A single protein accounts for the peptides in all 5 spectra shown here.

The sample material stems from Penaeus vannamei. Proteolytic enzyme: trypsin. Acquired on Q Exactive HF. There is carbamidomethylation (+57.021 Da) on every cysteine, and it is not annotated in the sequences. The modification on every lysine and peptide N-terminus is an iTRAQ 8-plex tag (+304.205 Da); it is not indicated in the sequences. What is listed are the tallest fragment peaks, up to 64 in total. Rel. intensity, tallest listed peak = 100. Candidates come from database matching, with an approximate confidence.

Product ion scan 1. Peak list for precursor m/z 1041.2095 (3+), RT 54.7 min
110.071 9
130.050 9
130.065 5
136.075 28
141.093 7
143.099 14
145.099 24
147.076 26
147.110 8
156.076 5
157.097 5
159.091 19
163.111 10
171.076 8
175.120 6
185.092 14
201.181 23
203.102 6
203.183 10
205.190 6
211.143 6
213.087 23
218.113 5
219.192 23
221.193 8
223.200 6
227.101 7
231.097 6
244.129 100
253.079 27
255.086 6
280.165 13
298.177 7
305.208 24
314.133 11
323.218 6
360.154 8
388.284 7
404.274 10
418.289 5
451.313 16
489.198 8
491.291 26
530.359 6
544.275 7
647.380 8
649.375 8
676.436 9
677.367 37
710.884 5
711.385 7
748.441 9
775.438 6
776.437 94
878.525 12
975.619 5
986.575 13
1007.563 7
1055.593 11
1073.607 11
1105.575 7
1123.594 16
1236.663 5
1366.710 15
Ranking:
1. WWVPLSYTTETSPDFETTKPQ [0.99]
Marked peaks: 147.076 y1, 244.129 y2, 878.525 y5, 1007.563 y6, 1366.710 y9, 491.291 b1, 677.367 b2, 776.437 b3, 986.575 b5, 1073.607 b6, 1236.663 b7, 130.050 y1-NH3, 227.101 y2-NH3, 1055.593 b6-H2O, 649.375 a2, 748.441 a3, 157.097 int(SP-CO), 185.092 int(SP), 203.102 int(TT), 211.143 int(PL), 213.087 int(PD), 231.097 int(TE), 280.165 int(PLS-H2O), 298.177 int(PLS), 360.154 int(PDF), 489.198 int(PDFE), 530.359 int(KP), 136.075 Y immonium, 159.091 W immonium

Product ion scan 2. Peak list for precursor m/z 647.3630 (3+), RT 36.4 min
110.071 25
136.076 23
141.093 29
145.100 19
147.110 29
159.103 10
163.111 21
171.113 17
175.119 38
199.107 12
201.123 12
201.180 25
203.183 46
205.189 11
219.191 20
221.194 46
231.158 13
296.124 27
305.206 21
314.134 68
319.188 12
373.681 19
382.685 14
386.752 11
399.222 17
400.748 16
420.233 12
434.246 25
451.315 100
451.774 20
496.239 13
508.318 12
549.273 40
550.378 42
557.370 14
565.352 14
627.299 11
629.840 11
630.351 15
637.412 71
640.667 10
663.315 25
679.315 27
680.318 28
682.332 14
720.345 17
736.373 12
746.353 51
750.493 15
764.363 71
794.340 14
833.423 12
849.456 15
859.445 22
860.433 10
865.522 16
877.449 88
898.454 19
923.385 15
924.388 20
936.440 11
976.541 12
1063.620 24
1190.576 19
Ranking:
1. EDNTLPTDISVK [0.99]
Marked peaks: 451.315 y1, 550.378 y2, 637.412 y3, 750.493 y4, 865.522 y5, 1063.620 y7, 434.246 b1, 549.273 b2, 663.315 b3, 764.363 b4, 877.449 b5, 1190.576 b8, 746.353 b4-H2O, 859.445 b5-H2O, 860.433 b5-NH3, 736.373 a4, 849.456 a5, 296.124 int(PTD-H2O), 314.134 int(PTD)

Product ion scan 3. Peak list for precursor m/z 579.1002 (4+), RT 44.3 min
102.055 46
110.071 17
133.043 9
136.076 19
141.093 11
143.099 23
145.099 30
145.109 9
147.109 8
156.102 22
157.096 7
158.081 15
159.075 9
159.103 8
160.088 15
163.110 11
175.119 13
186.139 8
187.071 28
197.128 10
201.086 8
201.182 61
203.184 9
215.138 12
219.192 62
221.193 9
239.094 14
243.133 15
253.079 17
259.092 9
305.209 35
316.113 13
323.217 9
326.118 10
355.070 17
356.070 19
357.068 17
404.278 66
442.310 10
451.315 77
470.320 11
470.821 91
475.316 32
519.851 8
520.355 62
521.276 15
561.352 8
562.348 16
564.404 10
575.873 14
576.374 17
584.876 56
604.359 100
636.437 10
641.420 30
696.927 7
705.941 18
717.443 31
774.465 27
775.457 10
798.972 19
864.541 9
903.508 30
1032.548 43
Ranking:
1. VAELGEELEVGKK [0.99]
Marked peaks: 451.315 y1, 442.310 y2(2+), 470.821 y3(2+), 520.355 y4(2+), 584.876 y5(2+), 641.420 y6(2+), 705.941 y7(2+), 798.972 y9(2+), 404.278 b1, 475.316 b2, 604.359 b3, 717.443 b4, 774.465 b5, 903.508 b6, 1032.548 b7, 575.873 y5-H2O(2+), 157.096 int(VG), 159.075 int(GE-CO), 187.071 int(GE), 201.086 int(AE), 215.138 int(EL-CO), 243.133 int(EL), 259.092 int(EE), 316.113 int(GEE), 102.055 E immonium, 305.209 intact tag, 576.374 y5-H2O(2+)+i

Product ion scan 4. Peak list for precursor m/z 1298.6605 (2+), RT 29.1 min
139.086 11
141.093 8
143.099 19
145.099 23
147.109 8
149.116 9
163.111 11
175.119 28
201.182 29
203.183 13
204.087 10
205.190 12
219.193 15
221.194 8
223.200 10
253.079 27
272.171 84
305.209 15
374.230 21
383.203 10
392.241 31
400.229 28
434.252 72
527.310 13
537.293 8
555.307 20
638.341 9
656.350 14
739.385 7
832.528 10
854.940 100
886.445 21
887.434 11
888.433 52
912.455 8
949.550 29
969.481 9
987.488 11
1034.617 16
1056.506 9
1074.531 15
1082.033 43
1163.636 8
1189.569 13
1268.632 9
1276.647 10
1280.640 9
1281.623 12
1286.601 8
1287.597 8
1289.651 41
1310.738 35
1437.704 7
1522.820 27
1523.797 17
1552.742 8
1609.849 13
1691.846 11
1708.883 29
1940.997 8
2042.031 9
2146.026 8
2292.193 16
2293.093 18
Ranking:
1. SYTTETSPDFETTKPQR [0.99]
Marked peaks: 175.119 y1, 400.229 y3, 832.528 y4, 1034.617 y6, 1310.738 y8, 1522.820 y10, 1609.849 y11, 1940.997 y14, 2042.031 y15, 392.241 b1, 555.307 b2, 656.350 b3, 886.445 b5, 987.488 b6, 1074.531 b7, 1286.601 b9, 383.203 y3-NH3, 537.293 b2-H2O, 638.341 b3-H2O, 739.385 b4-H2O, 969.481 b6-H2O, 1056.506 b7-H2O, 527.310 a2, 1289.651 precursor-H2O(2+), 305.209 intact tag, 1287.597 b9+i

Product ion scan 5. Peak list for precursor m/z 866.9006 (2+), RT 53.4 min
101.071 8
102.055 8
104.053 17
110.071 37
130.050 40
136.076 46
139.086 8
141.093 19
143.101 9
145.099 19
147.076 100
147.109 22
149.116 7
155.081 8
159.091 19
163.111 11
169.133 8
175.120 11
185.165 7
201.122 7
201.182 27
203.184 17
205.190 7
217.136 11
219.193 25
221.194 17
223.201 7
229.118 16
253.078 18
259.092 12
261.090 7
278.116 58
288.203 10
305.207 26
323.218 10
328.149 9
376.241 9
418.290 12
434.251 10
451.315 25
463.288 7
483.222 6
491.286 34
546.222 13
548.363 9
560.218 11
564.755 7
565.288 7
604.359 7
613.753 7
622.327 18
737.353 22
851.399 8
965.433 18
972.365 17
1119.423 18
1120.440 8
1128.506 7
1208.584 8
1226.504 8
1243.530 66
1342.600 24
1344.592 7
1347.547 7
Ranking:
1. WMDNNYDVIMQ [0.99]
Marked peaks: 147.076 y1, 278.116 y2, 491.286 b1, 622.327 b2, 737.353 b3, 851.399 b4, 965.433 b5, 1128.506 b6, 1243.530 b7, 1342.600 b8, 130.050 y1-NH3, 261.090 y2-NH3, 1226.504 b7-NH3, 463.288 a1, 101.071 Q immonium, 104.053 M immonium, 136.076 Y immonium, 159.091 W immonium

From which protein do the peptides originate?
Aminopeptidase (C7M84_014558, A0A423ST31).

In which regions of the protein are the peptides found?
VAELGEELEVGKK (182-194), EDNTLPTDISVK (540-551), WWVPLSYTTETSPDFETTKPQ (600-620), SYTTETSPDFETTKPQR (605-621), WMDNNYDVIMQ (954-964).

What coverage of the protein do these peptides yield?
58 out of 978 residues (6%).